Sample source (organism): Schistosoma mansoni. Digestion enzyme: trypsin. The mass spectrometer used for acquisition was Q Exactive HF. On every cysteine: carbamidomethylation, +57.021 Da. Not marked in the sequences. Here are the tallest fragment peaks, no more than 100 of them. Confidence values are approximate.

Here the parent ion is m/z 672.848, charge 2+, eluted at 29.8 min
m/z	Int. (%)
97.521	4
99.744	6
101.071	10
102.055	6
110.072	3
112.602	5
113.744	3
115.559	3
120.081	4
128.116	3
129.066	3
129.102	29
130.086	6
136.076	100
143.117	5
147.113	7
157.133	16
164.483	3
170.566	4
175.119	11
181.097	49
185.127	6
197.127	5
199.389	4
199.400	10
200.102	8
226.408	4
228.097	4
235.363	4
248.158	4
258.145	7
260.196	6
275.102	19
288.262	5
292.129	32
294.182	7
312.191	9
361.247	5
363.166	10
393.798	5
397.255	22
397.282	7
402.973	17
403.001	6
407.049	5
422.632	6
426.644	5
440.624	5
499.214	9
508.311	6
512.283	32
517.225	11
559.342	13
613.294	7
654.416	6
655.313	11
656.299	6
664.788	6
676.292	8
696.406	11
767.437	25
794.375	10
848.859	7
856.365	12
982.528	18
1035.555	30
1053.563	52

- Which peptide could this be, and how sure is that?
  YQASQAALN(+0.98)HLK (high)

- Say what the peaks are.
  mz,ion
136.076,Y immonium
1053.563,y_10
292.129,b_2
512.283,y_4
1035.555,y_10-H2O
129.102,y_1-H2O
767.437,y_7
397.255,y_3
275.102,b_2-NH3
982.528,y_9
157.133,AL-CO internal
696.406,y_6
101.071,Q immonium
363.166,b_3
200.102,QA internal
147.113,y_1
260.196,y_2
130.086,y_1-NH3
185.127,AL internal
110.072,H immonium